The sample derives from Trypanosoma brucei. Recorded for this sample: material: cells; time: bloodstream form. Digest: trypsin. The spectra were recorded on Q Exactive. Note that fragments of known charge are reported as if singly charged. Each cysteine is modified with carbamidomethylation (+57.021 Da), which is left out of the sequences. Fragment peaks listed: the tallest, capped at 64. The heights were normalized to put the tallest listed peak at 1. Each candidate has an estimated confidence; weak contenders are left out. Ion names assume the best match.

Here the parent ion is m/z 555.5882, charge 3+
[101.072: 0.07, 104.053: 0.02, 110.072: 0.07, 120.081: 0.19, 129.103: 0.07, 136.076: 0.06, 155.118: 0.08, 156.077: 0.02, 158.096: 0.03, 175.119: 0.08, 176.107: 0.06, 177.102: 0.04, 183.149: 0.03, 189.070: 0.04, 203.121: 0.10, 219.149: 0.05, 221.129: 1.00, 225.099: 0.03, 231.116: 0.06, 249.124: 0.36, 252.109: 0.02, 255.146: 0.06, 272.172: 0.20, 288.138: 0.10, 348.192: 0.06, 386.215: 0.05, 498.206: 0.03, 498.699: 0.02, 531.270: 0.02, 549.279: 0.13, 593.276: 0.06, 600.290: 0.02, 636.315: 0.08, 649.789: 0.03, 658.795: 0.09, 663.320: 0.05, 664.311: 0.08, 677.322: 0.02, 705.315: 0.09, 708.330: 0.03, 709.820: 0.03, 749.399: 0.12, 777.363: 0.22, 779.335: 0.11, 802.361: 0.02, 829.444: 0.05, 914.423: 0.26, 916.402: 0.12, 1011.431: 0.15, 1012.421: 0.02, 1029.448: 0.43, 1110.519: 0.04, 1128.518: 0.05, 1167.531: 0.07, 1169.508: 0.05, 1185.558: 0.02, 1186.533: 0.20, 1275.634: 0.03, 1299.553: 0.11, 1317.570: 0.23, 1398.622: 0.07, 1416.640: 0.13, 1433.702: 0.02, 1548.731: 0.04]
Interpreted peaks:
M immonium: 104.053
H immonium: 110.072
F immonium: 120.081
Y immonium: 136.076
y1: 175.119
internal MG: 189.070
a2: 221.129
b2-H2O: 231.116
b2: 249.124
internal NH: 252.109
y2-NH3: 255.146
y2: 272.172
internal VMG: 288.138
b3: 348.192
y3: 386.215
y4-H2O: 531.270
y4: 549.279
y5: 664.311
y6: 779.335
y7: 916.402
y8-H2O: 1012.421
y10-NH3: 1169.508
y10: 1186.533
y11-H2O: 1299.553
y11: 1317.570
y12-H2O: 1398.622
y12: 1416.640
ID: TFVMGVNHN(+0.98)DYNPR (0.95)
Mods: deamidation on N9
Chemical formula: C72H105N21O23S
Bond coverage: 10 of 13
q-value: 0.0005
Neutral mass: 1663.743 Da